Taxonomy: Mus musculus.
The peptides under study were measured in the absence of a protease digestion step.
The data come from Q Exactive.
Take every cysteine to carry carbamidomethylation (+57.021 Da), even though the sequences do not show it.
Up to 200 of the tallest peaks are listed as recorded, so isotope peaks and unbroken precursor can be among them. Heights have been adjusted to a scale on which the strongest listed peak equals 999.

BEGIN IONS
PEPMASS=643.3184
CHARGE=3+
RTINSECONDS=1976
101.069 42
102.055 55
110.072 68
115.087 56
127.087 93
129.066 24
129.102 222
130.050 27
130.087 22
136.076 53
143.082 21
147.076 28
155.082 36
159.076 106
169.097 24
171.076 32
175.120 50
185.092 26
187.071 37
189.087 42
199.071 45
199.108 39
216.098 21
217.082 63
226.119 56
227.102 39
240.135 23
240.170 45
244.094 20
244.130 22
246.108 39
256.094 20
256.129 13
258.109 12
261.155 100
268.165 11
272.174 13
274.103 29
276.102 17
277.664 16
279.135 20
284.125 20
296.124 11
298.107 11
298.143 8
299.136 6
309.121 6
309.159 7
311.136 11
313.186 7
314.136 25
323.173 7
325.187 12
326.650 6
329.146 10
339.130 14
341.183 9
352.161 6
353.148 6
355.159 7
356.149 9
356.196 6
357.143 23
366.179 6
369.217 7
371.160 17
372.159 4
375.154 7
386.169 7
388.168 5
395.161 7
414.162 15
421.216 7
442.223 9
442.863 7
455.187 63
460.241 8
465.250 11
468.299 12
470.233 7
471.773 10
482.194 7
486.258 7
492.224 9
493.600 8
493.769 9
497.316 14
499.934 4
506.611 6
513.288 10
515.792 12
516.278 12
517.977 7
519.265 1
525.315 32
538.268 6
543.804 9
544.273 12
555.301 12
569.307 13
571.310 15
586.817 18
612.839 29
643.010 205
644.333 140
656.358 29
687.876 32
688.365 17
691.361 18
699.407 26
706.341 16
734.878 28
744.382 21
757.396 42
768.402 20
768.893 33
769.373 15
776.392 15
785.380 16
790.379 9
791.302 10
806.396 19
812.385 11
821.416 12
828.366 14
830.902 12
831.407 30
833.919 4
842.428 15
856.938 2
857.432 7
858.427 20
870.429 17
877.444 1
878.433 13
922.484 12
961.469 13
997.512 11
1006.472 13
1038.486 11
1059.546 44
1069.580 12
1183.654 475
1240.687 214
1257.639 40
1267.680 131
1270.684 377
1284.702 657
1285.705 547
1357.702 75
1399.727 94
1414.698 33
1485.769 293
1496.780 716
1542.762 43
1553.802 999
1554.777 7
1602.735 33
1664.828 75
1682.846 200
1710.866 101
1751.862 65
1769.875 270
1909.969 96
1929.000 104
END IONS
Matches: {"SASEGPESPGSSRPSVAGLR": "good"}
Modified residues: none
Formula: C78H130N26O31
Share of listed intensity explained: 47%
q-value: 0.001
Taxon: Mus musculus
Precursor neutral mass: 1926.933 Da
Order not shown by the fragments: S1-A2, G10-S11, S12-L19
Annotated peaks:
* 101.069 = int(AG-28)
* 102.055 = imm E
* 127.087 = int(GP-28)
* 129.066 = int(AG)
* 155.082 = int(GP)
* 159.076 = b2
* 175.120 = y1
* 185.092 = int(SP)
* 187.071 = int(EG)
* 189.087 = int(SE-28)
* 199.071 = int(SE-18)
* 199.108 = int(PE-28)
* 217.082 = int(SE)
* 227.102 = int(PE)
* 246.108 = b3
* 256.094 = int(SEG-18)
* 274.103 = int(SEG)
* 284.125 = int(EGP)
* 296.124 = int(PES-18)
* 314.136 = int(PES)
* 329.146 = int(SPGS)
* 357.143 = b4-18
* 375.154 = b4
* 414.162 = b5-18
* 471.773 = y9(2+)
* 543.804 = y11(2+)
* 691.361 = y14-18(2+)
* 768.402 = y16-18(2+)
* 768.893 = y16-17(2+)
* 1069.580 = y11-17
* 1183.654 = y12
* 1270.684 = y13
* 1399.727 = y14
* 1496.780 = y15
* 1553.802 = y16
* 1664.828 = y17-18
* 1682.846 = y17
* 1751.862 = y18-18
* 1769.875 = y18